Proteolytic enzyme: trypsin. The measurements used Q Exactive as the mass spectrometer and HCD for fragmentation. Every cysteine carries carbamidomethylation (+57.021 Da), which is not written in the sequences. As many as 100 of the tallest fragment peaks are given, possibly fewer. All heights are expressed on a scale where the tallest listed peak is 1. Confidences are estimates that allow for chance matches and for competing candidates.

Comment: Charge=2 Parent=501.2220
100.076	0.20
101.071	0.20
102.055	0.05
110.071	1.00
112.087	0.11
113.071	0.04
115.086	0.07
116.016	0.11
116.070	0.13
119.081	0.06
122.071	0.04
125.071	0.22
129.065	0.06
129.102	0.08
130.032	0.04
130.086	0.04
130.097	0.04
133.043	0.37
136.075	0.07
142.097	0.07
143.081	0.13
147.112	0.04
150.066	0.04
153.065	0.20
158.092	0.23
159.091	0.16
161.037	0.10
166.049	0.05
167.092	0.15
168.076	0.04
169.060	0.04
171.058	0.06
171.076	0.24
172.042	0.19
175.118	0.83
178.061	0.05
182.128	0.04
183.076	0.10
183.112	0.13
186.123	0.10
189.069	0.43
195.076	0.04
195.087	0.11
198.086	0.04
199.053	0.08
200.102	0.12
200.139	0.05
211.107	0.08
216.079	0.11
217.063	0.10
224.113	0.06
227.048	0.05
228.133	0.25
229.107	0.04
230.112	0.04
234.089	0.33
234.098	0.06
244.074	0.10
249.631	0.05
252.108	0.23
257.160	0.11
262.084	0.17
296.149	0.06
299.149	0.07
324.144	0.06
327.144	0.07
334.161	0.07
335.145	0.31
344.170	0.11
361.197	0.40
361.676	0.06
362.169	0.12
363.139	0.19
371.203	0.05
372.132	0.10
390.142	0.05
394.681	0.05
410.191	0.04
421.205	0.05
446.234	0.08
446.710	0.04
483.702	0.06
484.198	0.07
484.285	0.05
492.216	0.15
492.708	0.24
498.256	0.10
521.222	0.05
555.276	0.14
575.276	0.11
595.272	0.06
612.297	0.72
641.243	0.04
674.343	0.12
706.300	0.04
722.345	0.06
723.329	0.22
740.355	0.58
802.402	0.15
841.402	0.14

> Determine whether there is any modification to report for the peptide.
No, none to report.

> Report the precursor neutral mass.
1000.429 Da, which is the difference m/z − 1.00728 multiplied by 2.

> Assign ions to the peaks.
* 175.12 = y1 +R
* 361.20 = y2 +W
* 498.26 = y3 +H
* 555.28 = y4 +G
* 612.30 = y5 +G
* 740.36 = y6 +Q
* 841.40 = y7 +T
* 421.21 = y7^2+
* 262.08 = b2 +CT
* 390.14 = b3 +Q
* 641.24 = b6 +GGH
* 158.09 = y1-NH3
* 344.17 = y2-NH3
* 595.27 = y5-NH3
* 723.33 = y6-NH3
* 362.17 = y6-NH3^2+
* 244.07 = b2-H2O
* 372.13 = b3-H2O
* 133.04 = a1
* 234.09 = a2
* 492.22 = parent-H2O^2+
* 492.71 = parent-NH3^2+
* 167.09 = int GH-CO
* 195.09 = int GH
* 230.11 = int TQ
* 252.11 = int GGH
* 296.15 = int HW-CO
* 324.14 = int HW
* 101.07 = imm. Q
* 110.07 = imm. H
* 112.09 = imm. R-NH3
* 159.09 = imm. W

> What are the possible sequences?
CTQGGHWR
Certainty: 99%
Close rivals: none